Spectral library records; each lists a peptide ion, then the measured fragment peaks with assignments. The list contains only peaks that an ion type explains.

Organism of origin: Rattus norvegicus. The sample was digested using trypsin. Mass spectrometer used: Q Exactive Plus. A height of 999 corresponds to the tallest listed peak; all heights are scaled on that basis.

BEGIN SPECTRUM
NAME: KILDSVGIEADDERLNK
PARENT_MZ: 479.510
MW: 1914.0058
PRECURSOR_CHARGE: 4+
# mz;norm. int.;Ion
147.11;729;y1
261.15;198;y2
330.20;678;y5++
355.27;271;b3
470.29;229;b4
513.28;209;int ERLN
536.26;878;y9-H2O++
539.32;705;b5-H2O
545.26;704;y9++
557.33;999;b5
630.32;244;y11++
659.39;620;y5
713.42;243;b7
774.41;214;y6
889.44;672;y7
943.44;225;y8-NH3
960.47;598;y8
END SPECTRUM
Assignment confidence: 99%